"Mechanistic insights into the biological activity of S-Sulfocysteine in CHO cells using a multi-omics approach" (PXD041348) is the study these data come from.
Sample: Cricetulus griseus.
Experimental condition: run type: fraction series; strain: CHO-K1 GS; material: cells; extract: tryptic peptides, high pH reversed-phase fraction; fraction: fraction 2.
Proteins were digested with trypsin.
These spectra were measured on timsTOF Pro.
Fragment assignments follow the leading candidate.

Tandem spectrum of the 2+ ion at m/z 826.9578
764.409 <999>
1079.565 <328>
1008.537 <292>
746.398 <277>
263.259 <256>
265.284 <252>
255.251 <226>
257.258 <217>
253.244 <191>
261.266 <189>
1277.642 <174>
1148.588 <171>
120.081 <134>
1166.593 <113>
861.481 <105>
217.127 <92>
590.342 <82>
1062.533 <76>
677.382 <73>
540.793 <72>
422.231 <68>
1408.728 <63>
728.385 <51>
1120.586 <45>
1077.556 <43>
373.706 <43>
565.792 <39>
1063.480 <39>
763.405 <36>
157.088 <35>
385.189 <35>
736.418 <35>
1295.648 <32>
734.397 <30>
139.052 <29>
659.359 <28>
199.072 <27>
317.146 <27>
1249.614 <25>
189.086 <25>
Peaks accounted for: b5 at 764.409, b8 at 1079.565, b7 at 1008.537, b5-H2O at 746.398, b10-H2O at 1277.642, b9-H2O at 1148.588, immonium F at 120.081, b9 at 1166.593, b3 at 590.342, b4 at 677.382, b11 at 1408.728, a5 at 736.418, b10 at 1295.648, b4-H2O at 659.359, y12 at 1249.614
Proposed peptides:
1) (+304.21)-VADSSPFASELLI: almost certain
Mods: a TMTpro tag on the N-terminus
Theoretical neutral mass: 1651.8993 Da
Mass error: +1.0 ppm
Explained intensity: 56%
Backbone bonds with an ion: 9 of 12
Observed mass: 1651.901 Da
Specificity: one end was not made by the enzyme
Order not shown by the fragments: A2-D3, P6-F7